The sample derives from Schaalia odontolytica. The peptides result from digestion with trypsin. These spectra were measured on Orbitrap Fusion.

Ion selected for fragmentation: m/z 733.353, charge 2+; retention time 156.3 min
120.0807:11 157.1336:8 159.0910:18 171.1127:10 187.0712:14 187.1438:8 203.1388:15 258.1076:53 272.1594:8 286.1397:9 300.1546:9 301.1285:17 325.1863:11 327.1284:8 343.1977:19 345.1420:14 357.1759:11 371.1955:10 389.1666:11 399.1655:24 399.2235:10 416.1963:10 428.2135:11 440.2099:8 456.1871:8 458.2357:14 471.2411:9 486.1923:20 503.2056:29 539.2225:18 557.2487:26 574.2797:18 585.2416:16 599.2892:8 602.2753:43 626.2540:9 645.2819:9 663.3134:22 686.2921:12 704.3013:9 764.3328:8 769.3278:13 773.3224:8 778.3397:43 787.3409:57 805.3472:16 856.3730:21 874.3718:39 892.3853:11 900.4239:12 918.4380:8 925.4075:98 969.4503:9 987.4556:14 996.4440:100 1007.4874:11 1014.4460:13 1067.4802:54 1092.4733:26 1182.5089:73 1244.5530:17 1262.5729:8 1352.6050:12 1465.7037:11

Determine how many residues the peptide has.
It has 13 residues.

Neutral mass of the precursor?
First m/z − 1.00728, then × 2: 1464.691 Da.

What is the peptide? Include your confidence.
LGLDAAFDEQQMK
Est. probability: 0.99

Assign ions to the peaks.
Imm-F (120.08), b2 (171.11), internal DAA (258.11), internal GLD (286.14), internal LDA (300.15), internal GLDA (357.18), internal LDAA (371.20), b4 (399.22), y5 (663.31), y6 (778.34), y7 (925.41), y8 (996.44), y9 (1067.48), y10 (1182.51), y12 (1352.61), parent (1465.70)

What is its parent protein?
Valine--tRNA ligase (valS, A0A2X0TY12), residues 648 to 660.